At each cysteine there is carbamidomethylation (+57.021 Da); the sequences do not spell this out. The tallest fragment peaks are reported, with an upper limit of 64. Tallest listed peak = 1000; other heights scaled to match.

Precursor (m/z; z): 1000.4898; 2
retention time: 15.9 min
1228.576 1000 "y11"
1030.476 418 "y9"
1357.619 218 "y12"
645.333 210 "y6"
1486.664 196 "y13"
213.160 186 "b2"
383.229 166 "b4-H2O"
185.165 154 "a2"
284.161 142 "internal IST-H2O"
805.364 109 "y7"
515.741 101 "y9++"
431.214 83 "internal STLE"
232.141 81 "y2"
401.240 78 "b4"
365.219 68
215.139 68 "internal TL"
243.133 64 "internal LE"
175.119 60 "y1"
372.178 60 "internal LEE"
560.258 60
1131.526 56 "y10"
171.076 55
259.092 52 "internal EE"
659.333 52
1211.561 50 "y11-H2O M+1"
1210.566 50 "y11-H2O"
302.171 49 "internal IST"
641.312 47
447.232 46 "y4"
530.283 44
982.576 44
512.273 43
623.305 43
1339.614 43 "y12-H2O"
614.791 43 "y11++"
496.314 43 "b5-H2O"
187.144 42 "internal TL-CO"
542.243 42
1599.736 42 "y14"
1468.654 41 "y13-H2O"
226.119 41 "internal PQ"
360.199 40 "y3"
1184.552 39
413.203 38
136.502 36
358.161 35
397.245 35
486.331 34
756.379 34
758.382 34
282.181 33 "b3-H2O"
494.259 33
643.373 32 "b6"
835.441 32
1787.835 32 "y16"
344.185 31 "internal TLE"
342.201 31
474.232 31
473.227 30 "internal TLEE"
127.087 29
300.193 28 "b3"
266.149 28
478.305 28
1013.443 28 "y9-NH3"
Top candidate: VISTLEEPTPQCPTSQGR
Reliability: 99%
Calculated monoisotopic mass: 1998.9681 Da | Matched intensity: 81% | Bonds covered: 14 of 17 | From protein: Dopamine beta-hydroxylase (DBH, P09172) | Protein's organism: Homo sapiens | Stretches of unproven order: V1-I2, P10-Q11, P13-T14

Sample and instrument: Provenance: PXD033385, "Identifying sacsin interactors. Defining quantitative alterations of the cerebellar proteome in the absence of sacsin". Organisms in this study: Homo sapiens and Mus musculus. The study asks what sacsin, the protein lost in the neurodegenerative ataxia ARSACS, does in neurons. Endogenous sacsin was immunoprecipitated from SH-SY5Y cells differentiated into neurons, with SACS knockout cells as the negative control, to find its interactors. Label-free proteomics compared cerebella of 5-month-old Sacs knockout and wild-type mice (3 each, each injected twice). Recorded for this sample: strain: SH-SY5Y; material: SH-SY5Y cells differentiated into neurons; genotype: wild type; treatment: anti-sacsin immunoprecipitation; extract: sacsin immunoprecipitation eluate; method: Q Exactive HF. Protein digestion was performed with trypsin. Tandem mass spectra were obtained by HCD.